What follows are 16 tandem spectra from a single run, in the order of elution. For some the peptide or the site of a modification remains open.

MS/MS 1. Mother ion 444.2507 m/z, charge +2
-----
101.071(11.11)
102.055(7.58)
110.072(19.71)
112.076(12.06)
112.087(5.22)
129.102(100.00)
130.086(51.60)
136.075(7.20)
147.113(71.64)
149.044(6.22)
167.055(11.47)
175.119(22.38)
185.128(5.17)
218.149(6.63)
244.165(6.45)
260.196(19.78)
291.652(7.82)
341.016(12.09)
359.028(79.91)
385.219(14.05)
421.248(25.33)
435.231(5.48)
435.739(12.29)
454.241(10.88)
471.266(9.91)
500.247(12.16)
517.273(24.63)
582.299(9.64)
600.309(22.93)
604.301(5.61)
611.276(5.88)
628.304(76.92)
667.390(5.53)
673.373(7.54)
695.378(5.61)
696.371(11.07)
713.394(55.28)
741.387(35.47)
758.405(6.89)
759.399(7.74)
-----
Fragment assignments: 147.113 y(1)+ | 260.196 y(2)+ | 385.219 b(3)+ | 500.247 b(4)+ | 628.304 b(5)+ | 741.387 b(6)+ | 129.102 y(1)-H2O+ | 130.086 y(1)-NH3+ | 611.276 b(5)-NH3+ | 600.309 a(5)+ | 713.394 a(6)+ | 435.739 parent-NH3++ | 101.071 immonium Q | 102.055 immonium E | 112.087 immonium R-NH3
Candidates, best first:
- RVES[Formyl]QLK: 85%
Theoretical neutral mass: 886.4872 Da; Organism: Mus musculus

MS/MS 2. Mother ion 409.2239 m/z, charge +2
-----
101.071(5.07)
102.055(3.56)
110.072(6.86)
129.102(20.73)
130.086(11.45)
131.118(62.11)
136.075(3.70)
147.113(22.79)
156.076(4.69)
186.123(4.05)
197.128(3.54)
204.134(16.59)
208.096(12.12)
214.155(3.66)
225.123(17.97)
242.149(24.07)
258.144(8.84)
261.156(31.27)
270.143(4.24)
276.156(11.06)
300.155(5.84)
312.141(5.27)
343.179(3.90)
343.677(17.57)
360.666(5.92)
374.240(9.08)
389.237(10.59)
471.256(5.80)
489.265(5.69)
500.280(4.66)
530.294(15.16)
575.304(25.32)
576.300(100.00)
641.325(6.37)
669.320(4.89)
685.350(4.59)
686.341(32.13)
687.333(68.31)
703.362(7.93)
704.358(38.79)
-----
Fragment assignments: 147.113 y(1)+ | 204.134 y(2)+ | 261.156 y(3)+ | 374.240 y(4)+ | 489.265 y(5)+ | 576.300 y(6)+ | 704.358 y(7)+ | 242.149 b(2)+ | 129.102 y(1)-H2O+ | 130.086 y(1)-NH3+ | 186.123 y(2)-H2O+ | 471.256 y(5)-H2O+ | 686.341 y(7)-H2O+ | 687.333 y(7)-NH3+ | 343.677 y(7)-H2O++ | 225.123 b(2)-NH3+ | 214.155 a(2)+ | 101.071 immonium Q
Candidates, best first:
- IQSS[Formyl]LGGK: 90%
Theoretical neutral mass: 816.4341 Da; Organism: Mus musculus

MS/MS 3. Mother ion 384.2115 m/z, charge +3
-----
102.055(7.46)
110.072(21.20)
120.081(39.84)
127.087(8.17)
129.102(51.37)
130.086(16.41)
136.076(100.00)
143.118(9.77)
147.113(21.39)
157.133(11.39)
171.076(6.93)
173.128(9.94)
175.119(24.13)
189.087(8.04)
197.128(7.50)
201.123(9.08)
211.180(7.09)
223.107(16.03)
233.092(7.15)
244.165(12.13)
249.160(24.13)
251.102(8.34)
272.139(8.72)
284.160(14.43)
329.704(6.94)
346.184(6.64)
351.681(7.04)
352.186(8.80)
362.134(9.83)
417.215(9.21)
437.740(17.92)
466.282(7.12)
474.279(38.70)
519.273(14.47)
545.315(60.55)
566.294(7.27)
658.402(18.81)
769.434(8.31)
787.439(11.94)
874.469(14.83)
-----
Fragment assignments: 147.113 y(1)+ | 474.279 y(4)+ | 545.315 y(5)+ | 658.402 y(6)+ | 329.704 y(6)++ | 787.439 y(7)+ | 874.469 y(8)+ | 437.740 y(8)++ | 519.273 y(9)++ | 129.102 y(1)-H2O+ | 130.086 y(1)-NH3+ | 769.434 y(7)-H2O+ | 249.160 a(2)+ | 223.107 int(YS-CO) | 233.092 int(YS-H2O) | 251.102 int(YS) | 136.076 immonium Y
Candidates, best first:
- IYST[Formyl]LAGNRK: 80%
- IYS[Formyl]TLAGNRK: 5%
Same sequence; the site is what is uncertain.
Organism: Mus musculus

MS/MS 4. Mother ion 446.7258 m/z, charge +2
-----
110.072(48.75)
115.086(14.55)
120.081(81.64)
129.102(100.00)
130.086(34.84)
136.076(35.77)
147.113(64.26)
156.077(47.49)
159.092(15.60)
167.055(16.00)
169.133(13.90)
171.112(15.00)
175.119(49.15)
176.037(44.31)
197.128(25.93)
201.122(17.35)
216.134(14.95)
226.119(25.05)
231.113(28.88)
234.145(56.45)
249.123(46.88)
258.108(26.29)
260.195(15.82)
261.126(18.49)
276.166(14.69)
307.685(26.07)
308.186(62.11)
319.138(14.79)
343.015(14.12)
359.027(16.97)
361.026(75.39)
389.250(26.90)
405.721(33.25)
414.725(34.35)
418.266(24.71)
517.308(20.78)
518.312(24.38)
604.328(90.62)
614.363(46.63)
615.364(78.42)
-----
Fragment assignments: 147.113 y(1)+ | 234.145 y(2)+ | 418.266 y(4)+ | 604.328 y(6)+ | 176.037 b(1)+ | 129.102 y(1)-H2O+ | 130.086 y(1)-NH3+ | 216.134 y(2)-H2O+ | 201.122 y(4)-NH3++ | 261.126 a(2)+ | 414.725 parent-CH4SO++ | 258.108 int(GEA)
Candidates, best first:
- [Formyl]-M[Oxidation]LGEALSK: 90%
Theoretical neutral mass: 891.4372 Da; Organism: Mus musculus

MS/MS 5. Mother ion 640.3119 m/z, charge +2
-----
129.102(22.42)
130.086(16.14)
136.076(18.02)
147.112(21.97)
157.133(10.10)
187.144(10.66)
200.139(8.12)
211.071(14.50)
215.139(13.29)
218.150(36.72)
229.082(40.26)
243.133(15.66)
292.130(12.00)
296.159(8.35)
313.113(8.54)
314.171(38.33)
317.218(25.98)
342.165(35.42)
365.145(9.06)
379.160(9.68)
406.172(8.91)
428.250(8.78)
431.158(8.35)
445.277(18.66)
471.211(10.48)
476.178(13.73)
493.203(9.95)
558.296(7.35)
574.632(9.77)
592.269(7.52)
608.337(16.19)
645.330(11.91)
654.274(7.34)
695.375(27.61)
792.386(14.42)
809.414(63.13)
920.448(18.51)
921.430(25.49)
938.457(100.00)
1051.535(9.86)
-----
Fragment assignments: 147.112 y(1)+ | 218.150 y(2)+ | 317.218 y(3)+ | 445.277 y(4)+ | 608.337 y(5)+ | 695.375 y(6)+ | 809.414 y(7)+ | 938.457 y(8)+ | 1051.535 y(9)+ | 229.082 b(2)+ | 342.165 b(3)+ | 471.211 b(4)+ | 129.102 y(1)-H2O+ | 130.086 y(1)-NH3+ | 200.139 y(2)-H2O+ | 428.250 y(4)-NH3+ | 296.159 y(5)-NH3++ | 792.386 y(7)-NH3+ | 920.448 y(8)-H2O+ | 921.430 y(8)-NH3+ | 211.071 b(2)-H2O+ | 654.274 b(6)-H2O+ | 314.171 a(3)+ | 215.139 int(IE-CO) | 243.133 int(IE) | 292.130 int(YQ) | 365.145 int(NSY) | 379.160 int(SYQ) | 493.203 int(NSYQ) | 136.076 immonium Y
Candidates, best first:
- [Formyl]-EAIENSYQVAK: 90%
Theoretical neutral mass: 1278.6092 Da; Organism: Mus musculus

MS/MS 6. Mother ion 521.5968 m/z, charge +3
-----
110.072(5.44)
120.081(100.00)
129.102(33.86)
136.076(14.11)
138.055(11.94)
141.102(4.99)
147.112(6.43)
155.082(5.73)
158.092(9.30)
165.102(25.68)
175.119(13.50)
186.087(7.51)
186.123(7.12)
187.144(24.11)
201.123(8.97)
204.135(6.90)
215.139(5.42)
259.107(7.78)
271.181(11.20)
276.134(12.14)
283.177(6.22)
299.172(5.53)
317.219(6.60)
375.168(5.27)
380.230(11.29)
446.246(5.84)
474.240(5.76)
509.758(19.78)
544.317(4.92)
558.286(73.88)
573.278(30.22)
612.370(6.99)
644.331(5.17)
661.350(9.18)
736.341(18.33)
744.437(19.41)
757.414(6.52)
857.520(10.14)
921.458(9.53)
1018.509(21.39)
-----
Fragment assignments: 175.119 y(1)+ | 573.278 y(5)+ | 736.341 y(6)+ | 921.458 y(8)+ | 1018.509 y(9)+ | 509.758 y(9)++ | 558.286 y(10)++ | 644.331 y(12)++ | 276.134 b(2)+ | 158.092 y(1)-NH3+ | 259.107 b(2)-NH3+ | 155.082 int(PG) | 186.123 int(GK) | 283.177 int(PGK) | 380.230 int(PPGK) | 120.081 immonium F | 136.076 immonium Y
Candidates, best first:
- FQTAPPGKYPN[Ammonia-loss]GFR: 70%

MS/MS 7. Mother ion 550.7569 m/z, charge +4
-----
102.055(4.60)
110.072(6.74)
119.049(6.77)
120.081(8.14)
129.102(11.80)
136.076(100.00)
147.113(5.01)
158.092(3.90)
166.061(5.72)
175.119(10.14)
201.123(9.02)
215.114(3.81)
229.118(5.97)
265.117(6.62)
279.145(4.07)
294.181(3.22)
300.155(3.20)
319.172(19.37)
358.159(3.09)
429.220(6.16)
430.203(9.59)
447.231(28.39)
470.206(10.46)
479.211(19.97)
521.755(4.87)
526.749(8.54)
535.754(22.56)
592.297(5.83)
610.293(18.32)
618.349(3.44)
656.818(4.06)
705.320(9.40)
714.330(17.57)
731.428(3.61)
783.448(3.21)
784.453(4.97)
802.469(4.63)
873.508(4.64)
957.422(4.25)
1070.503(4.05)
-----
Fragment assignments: 175.119 y(1)+ | 319.172 y(3)+ | 447.231 y(4)+ | 610.293 y(5)+ | 166.061 b(1)+ | 279.145 b(2)+ | 957.422 b(8)+ | 479.211 b(8)++ | 1070.503 b(9)+ | 535.754 b(9)++ | 592.297 b(10)++ | 656.818 b(11)++ | 714.330 b(12)++ | 158.092 y(1)-NH3+ | 215.114 y(2)-NH3+ | 429.220 y(4)-H2O+ | 430.203 y(4)-NH3+ | 470.206 b(8)-H2O++ | 526.749 b(9)-H2O++ | 705.320 b(12)-H2O++ | 358.159 int(LED) | 102.055 immonium E | 110.072 immonium H | 136.076 immonium Y
Candidates, best first:
- [Formyl]-HLHSTHSELLEDYYQSGR: 85%
Theoretical neutral mass: 2198.9981 Da; Organism: Mus musculus

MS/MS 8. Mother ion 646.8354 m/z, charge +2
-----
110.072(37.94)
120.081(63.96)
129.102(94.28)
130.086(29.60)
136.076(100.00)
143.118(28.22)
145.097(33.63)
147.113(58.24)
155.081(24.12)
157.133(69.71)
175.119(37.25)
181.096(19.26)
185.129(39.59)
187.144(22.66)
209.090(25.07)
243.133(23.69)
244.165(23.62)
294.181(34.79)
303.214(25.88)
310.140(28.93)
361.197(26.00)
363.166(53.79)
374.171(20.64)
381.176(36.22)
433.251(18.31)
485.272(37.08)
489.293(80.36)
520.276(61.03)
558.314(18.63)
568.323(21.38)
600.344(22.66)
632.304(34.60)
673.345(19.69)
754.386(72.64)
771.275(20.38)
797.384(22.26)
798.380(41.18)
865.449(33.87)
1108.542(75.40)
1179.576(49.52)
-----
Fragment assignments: 147.113 y(1)+ | 294.181 y(2)+ | 754.386 y(7)+ | 1108.542 y(10)+ | 1179.576 y(11)+ | 185.129 b(2)+ | 129.102 y(1)-H2O+ | 130.086 y(1)-NH3+ | 157.133 a(2)+ | 120.081 immonium F
Candidates, best first:
- IAKD[Dehydrated]EGANAFFK: 30%
- IAKDE[Dehydrated]GANAFFK: 10%
Same sequence; the site is what is uncertain.

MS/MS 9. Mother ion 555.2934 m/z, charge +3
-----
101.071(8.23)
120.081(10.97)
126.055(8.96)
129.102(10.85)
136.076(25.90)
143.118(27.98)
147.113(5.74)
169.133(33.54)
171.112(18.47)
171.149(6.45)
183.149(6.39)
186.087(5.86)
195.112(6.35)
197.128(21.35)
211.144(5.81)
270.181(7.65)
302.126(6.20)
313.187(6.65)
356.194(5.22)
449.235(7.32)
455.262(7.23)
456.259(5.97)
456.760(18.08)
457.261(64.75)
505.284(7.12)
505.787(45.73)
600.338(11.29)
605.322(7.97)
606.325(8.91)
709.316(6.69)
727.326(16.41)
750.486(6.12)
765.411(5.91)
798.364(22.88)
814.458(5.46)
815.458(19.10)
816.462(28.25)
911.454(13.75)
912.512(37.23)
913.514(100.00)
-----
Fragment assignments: 147.113 y(1)+ | 449.235 y(4)+ | 727.326 y(6)+ | 798.364 y(7)+ | 911.454 y(8)+ | 171.112 b(2)+ | 270.181 b(3)+ | 129.102 y(1)-H2O+ | 709.316 y(6)-H2O+ | 143.118 a(2)+ | 313.187 int(VVN) | 356.194 int(VNAA) | 101.071 immonium Q | 136.076 immonium Y
Candidates, best first:
- AVVVNAAQLAS[Formyl]YSQSK: 35%

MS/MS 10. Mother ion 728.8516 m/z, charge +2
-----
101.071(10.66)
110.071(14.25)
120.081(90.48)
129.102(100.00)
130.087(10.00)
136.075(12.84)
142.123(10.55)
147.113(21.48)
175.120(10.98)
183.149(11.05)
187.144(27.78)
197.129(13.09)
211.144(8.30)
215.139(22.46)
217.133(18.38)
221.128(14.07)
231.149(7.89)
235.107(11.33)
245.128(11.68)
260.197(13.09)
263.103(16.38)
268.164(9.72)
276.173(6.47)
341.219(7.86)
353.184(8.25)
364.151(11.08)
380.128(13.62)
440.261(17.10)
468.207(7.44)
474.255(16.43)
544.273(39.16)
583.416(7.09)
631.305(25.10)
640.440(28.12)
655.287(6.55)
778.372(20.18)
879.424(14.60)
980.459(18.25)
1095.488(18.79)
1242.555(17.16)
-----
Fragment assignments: 147.113 y(1)+ | 544.273 y(5)+ | 631.305 y(6)+ | 778.372 y(7)+ | 879.424 y(8)+ | 980.459 y(9)+ | 1095.488 y(10)+ | 1242.555 y(11)+ | 215.139 b(2)+ | 129.102 y(1)-H2O+ | 130.087 y(1)-NH3+ | 197.129 b(2)-H2O+ | 187.144 a(2)+ | 235.107 int(FS) | 263.103 int(FD) | 364.151 int(TFD) | 120.081 immonium F
Candidates, best first:
- LTFDTTFSPNT[Formyl]GK: 85%
Theoretical neutral mass: 1455.6882 Da; Organism: Mus musculus

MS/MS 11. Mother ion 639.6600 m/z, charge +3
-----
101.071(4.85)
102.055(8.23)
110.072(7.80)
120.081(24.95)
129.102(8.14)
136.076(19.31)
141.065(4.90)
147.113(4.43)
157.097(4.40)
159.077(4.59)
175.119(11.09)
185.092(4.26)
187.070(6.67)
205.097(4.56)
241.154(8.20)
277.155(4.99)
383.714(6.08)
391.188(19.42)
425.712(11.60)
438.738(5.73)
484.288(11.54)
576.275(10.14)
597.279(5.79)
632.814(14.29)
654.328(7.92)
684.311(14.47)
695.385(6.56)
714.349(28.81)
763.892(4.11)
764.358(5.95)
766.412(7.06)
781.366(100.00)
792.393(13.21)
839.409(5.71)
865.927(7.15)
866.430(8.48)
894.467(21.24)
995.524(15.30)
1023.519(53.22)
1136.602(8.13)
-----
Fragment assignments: 175.119 y(1)+ | 597.279 y(4)+ | 684.311 y(5)+ | 781.366 y(6)+ | 391.188 y(6)++ | 576.275 y(9)++ | 241.154 b(2)+ | 484.288 b(4)+ | 695.385 b(6)+ | 766.412 b(7)+ | 383.714 b(7)++ | 894.467 b(8)+ | 1023.519 b(9)+ | 1136.602 b(10)+ | 438.738 b(8)-H2O++ | 995.524 a(9)+ | 157.097 int(PS-CO) | 185.092 int(PS) | 101.071 immonium Q | 102.055 immonium E | 136.076 immonium Y
Candidates, best first:
- [Formyl]-VLSRPNAQELPSMYQR: 70%
- VLS[Formyl]RPNAQELPSMYQR: 5%
Same sequence; the site is what is uncertain.

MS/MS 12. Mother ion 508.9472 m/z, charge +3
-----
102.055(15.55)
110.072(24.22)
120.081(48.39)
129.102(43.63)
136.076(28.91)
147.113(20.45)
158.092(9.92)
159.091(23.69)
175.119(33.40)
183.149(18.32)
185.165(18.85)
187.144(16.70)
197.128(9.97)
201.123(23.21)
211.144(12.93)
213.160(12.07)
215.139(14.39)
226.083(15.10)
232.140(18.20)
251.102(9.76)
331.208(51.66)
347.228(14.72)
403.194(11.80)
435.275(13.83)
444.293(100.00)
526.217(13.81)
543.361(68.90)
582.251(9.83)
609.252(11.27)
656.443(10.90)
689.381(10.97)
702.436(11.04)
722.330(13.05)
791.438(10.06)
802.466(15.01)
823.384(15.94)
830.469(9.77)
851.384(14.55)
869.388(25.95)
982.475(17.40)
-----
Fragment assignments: 175.119 y(1)+ | 232.140 y(2)+ | 331.208 y(3)+ | 444.293 y(4)+ | 543.361 y(5)+ | 656.443 y(6)+ | 211.144 b(2)+ | 869.388 b(8)+ | 982.475 b(9)+ | 158.092 y(1)-NH3+ | 722.330 b(7)-H2O+ | 851.384 b(8)-H2O+ | 183.149 a(2)+ | 185.165 int(LV-CO) | 213.160 int(LV) | 526.217 int(PPDSE) | 102.055 immonium E
Candidates, best first:
- IPPDSETT[Formyl]LVLVGR: 35%
- IPPDS[Formyl]ETTLVLVGR: 25%
- IPPDSET[Formyl]TLVLVGR: 15%
- [Formyl]-IPPDSETTLVLVGR: 10%
Same sequence; the site is what is uncertain.
Organism: Mus musculus

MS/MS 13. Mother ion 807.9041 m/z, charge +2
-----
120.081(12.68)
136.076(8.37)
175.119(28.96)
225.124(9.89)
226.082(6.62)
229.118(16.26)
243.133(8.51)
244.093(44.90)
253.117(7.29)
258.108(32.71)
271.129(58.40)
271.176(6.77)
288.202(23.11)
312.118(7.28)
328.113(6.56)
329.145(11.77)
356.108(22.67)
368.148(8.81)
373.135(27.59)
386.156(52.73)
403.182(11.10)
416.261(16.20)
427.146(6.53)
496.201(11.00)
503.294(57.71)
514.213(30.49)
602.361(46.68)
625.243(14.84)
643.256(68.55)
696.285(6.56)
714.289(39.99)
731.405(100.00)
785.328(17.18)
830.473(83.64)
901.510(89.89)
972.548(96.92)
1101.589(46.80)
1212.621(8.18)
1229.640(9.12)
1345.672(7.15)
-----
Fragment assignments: 175.119 y(1)+ | 288.202 y(2)+ | 416.261 y(3)+ | 503.294 y(4)+ | 602.361 y(5)+ | 731.405 y(6)+ | 830.473 y(7)+ | 901.510 y(8)+ | 972.548 y(9)+ | 1101.589 y(10)+ | 1229.640 y(11)+ | 271.129 b(2)+ | 386.156 b(3)+ | 514.213 b(4)+ | 643.256 b(5)+ | 714.289 b(6)+ | 785.328 b(7)+ | 271.176 y(2)-NH3+ | 1212.621 y(11)-NH3+ | 253.117 b(2)-H2O+ | 368.148 b(3)-H2O+ | 496.201 b(4)-H2O+ | 625.243 b(5)-H2O+ | 696.285 b(6)-H2O+ | 243.133 a(2)+ | 229.118 int(ID) | 244.093 int(DQ) | 258.108 int(QE) | 329.145 int(QEA) | 373.135 int(DQE)
Candidates, best first:
- [Formyl]-EIDQEAAVEVSQLR: 90%
Theoretical neutral mass: 1613.7897 Da; Organism: Mus musculus

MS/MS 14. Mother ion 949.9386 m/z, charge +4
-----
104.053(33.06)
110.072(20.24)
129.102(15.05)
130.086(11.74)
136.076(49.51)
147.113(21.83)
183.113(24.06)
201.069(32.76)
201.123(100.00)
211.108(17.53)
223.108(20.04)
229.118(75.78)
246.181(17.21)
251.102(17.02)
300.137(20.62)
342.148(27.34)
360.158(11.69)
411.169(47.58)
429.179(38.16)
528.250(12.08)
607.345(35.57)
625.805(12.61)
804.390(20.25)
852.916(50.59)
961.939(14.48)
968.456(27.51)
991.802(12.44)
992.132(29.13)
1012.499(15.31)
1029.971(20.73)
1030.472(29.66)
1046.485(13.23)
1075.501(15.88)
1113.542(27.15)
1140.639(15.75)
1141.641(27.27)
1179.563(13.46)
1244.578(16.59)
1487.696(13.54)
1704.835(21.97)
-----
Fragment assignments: 147.113 y(1)+ | 246.181 y(2)+ | 607.345 y(5)+ | 1012.499 y(8)+ | 1113.542 y(9)+ | 625.805 y(10)++ | 804.390 y(13)++ | 1704.835 y(14)+ | 852.916 y(14)++ | 1029.971 y(17)++ | 1179.563 y(19)++ | 991.802 y(25)+++ | 229.118 b(2)+ | 360.158 b(3)+ | 129.102 y(1)-H2O+ | 130.086 y(1)-NH3+ | 211.108 b(2)-H2O+ | 342.148 b(3)-H2O+ | 429.179 b(4)-H2O+ | 528.250 b(5)-H2O+ | 201.123 a(2)+ | 104.053 immonium M | 110.072 immonium H | 136.076 immonium Y | 992.132 y(25)+++ isotope | 1030.472 y(17)++ isotope
Candidates, best first:
- EVMSVP[Oxidation]YASTNLEWLHGC[Carbamidomethyl]PPPYHTFEEPTYVK with an M+2 precursor: 60%
- EVMSVPYASTNLEW[Oxidation]LHGC[Carbamidomethyl]PPPYHTFEEPTYVK with an M+2 precursor: 30%
Same sequence; the site is what is uncertain.
Organism: Mus musculus

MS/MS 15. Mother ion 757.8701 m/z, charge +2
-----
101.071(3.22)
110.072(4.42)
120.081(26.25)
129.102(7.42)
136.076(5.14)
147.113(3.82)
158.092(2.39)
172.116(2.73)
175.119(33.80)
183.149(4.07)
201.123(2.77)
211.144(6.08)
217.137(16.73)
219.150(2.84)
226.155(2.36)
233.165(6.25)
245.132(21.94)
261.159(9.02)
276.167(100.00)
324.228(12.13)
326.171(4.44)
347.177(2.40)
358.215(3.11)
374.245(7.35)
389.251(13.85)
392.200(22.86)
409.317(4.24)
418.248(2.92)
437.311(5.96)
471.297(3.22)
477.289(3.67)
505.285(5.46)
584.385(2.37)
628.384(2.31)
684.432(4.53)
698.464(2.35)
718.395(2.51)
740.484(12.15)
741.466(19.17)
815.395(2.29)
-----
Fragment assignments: 175.119 y(1)+ | 276.167 y(2)+ | 389.251 y(3)+ | 245.132 b(2)+ | 392.200 b(3)+ | 505.285 b(4)+ | 158.092 y(1)-NH3+ | 217.137 a(2)+ | 477.289 a(4)+ | 233.165 int(LF-CO) | 261.159 int(LF) | 374.245 int(LFL) | 120.081 immonium F
Candidates, best first:
- MLFLLGADGGC[Trioxidation]ITR: 25%

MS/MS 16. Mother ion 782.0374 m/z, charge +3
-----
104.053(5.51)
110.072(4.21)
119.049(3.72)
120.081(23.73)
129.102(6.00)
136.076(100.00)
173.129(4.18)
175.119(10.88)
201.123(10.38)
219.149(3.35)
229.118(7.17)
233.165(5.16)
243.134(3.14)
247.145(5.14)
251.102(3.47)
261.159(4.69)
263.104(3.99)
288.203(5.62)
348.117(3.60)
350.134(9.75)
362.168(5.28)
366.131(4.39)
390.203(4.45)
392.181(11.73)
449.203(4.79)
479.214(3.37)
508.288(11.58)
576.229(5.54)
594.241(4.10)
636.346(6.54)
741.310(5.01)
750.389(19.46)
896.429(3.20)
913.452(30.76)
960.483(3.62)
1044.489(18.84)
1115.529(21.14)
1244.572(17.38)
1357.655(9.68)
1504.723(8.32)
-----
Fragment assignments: 175.119 y(1)+ | 288.203 y(2)+ | 508.288 y(4)+ | 636.346 y(5)+ | 750.389 y(6)+ | 913.452 y(7)+ | 1044.489 y(8)+ | 1115.529 y(9)+ | 1244.572 y(10)+ | 1357.655 y(11)+ | 1504.723 y(12)+ | 229.118 b(2)+ | 392.181 b(3)+ | 479.214 b(4)+ | 594.241 b(5)+ | 741.310 b(6)+ | 896.429 y(7)-NH3+ | 576.229 b(5)-H2O+ | 201.123 a(2)+ | 219.149 int(FV-CO) | 233.165 int(FL-CO) | 243.134 int(LE) | 247.145 int(FV) | 251.102 int(YS) | 261.159 int(FL) | 263.104 int(DF) | 348.117 int(YSD-H2O) | 350.134 int(SDF) | 362.168 int(DFV) | 366.131 int(YSD) | 390.203 int(FLE) | 449.203 int(SDFV) | 104.053 immonium M | 120.081 immonium F | 136.076 immonium Y
Candidates, best first:
- [Formyl]-SIYSDFVFLEAMYNQGYIR: 55%
- S[Formyl]IYSDFVFLEAMYNQGYIR: 30%
Same sequence; the site is what is uncertain.
Organism: Mus musculus

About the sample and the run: The sample comes from Mus musculus. Recorded for this sample: genotype: wild type; material: heart; extract: integral membrane fraction (carbonate-extracted); time: adult. The proteins were cleaved with trypsin.